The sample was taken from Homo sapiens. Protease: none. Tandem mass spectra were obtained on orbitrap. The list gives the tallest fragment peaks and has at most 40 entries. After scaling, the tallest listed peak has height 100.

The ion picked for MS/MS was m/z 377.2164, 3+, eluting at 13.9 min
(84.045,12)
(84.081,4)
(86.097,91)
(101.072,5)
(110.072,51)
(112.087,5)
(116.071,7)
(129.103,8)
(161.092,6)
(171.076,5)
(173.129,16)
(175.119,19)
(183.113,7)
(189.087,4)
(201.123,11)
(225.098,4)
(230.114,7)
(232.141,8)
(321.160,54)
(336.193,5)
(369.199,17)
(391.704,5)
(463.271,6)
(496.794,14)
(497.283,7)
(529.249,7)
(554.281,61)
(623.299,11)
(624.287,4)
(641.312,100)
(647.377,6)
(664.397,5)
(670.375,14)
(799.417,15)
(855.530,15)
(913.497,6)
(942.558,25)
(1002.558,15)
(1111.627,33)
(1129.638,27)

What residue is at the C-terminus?
R, arginine.

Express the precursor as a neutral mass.
1128.627 Da, calculated as (m/z − 1.00728) × 3.

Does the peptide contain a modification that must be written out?
No modification to report.

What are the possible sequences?
* HTQVPVHRR - 98%

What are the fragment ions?
84.045 imm. Q-NH3, 101.072 imm. Q, 110.072 imm. H, 112.087 imm. R-NH3, 175.119 y_1, 391.704 b_7-NH3^2+, 496.794 y_8^2+, 647.377 y_5-NH3, 664.397 y_5, 799.417 b_7, 1129.638 p

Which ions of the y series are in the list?
y1, y5 and y8.

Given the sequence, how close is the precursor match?
By calculation the m/z is 377.2161, which means an error of +0.8 ppm.

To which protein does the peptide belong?
Sorting nexin-18 (SNX18, Q96RF0), residues 304 to 312.

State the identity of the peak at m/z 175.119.
m/z 175.119 = y_1; the last residue (R), charge 1+.